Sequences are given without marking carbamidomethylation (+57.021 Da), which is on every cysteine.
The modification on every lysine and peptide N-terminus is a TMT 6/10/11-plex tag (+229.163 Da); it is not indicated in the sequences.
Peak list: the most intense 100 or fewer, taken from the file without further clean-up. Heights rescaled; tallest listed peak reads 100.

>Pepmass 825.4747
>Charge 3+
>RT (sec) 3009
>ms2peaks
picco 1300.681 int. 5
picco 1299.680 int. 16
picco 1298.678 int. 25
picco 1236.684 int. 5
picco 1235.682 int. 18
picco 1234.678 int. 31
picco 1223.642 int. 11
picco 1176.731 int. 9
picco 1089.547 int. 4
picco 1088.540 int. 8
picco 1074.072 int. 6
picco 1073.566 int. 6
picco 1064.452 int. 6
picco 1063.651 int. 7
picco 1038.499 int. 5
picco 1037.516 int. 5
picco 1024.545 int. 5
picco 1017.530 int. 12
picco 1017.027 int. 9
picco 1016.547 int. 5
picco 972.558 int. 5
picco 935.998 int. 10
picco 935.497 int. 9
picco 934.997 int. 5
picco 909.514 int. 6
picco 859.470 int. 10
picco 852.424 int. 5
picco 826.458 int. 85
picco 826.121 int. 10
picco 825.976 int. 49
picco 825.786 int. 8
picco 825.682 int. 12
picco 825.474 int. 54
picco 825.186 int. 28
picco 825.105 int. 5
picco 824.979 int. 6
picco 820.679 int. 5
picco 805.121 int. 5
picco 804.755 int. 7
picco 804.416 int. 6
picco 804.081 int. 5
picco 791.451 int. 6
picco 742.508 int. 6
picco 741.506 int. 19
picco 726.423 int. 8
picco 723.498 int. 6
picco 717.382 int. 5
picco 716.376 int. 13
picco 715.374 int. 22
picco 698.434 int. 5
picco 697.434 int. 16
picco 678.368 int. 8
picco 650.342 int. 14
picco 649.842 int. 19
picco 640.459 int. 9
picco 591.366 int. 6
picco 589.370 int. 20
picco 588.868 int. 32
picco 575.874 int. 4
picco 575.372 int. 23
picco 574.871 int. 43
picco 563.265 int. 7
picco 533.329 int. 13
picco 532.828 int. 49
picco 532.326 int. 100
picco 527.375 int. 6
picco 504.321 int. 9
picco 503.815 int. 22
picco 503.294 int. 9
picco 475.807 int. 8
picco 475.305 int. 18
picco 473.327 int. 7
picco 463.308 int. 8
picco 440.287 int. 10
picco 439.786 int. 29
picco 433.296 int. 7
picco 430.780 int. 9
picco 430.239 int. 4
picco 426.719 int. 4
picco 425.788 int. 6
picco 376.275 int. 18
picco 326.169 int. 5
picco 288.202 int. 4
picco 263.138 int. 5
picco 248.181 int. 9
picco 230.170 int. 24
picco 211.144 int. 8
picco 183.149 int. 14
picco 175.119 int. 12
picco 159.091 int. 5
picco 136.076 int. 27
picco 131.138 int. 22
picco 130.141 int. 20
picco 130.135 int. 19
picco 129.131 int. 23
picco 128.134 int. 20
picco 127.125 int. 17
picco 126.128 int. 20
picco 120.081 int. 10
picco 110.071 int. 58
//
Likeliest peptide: ALLLTHAGGIPIDM[+15.9949]EPVAALAR
Assignment confidence: secure
Mods: oxidation on M14 | Chemical formula: C108[13C]4H189N28[15N]O31S | Calculated mass: 2473.3930 Da | Share of listed intensity explained: 59% | Backbone bonds with an ion: 11 of 21 | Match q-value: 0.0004 | Precursor neutral mass: 2473.402 Da
What each peak is:
- y1, 175.12
- y7, 697.43
- y10, 1088.54
- y12, 1298.68
- y12²⁺, 649.84
- b3, 527.38
- b4, 640.46
- b5, 741.51
- b6²⁺, 439.79
- b7²⁺, 475.31
- b8²⁺, 503.82
- b9, 1063.65
- b9²⁺, 532.33
- b10, 1176.73
- b10²⁺, 588.87
- y9-CH4SO, 909.51
- y10-CH4SO, 1024.55
- y12-CH4SO, 1234.68
- b5-H2O, 723.50
- b6-H2O²⁺, 430.78
- parent³⁺, 825.47
- internal IP-CO, 183.15
- internal IP, 211.14
- internal PID, 326.17
- Imm-H, 110.07
- intact tag, 230.17
- tag reporter, 126.13
- tag reporter, 127.13
- tag reporter, 128.13
- tag reporter, 129.13
- tag reporter, 130.14
- tag reporter, 130.14
- tag reporter, 131.14
- b6²⁺+i, 440.29
- b7²⁺+i, 475.81
- b8²⁺+i, 504.32
- b9²⁺+i, 532.83
- b9²⁺+2i, 533.33
- b10²⁺+i, 589.37
- y12²⁺+i, 650.34
- y7+i, 698.43
- b5+i, 742.51
- y10+i, 1089.55
- y12-CH4SO+i, 1235.68
- y12-CH4SO+2i, 1236.68
- y12+i, 1299.68
- y12+2i, 1300.68

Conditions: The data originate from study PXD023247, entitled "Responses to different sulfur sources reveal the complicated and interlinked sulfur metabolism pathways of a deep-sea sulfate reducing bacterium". Species sampled: Oceanidesulfovibrio marinus. The digesting enzyme was trypsin. Spectra from Q Exactive Plus, fragmentation method HCD.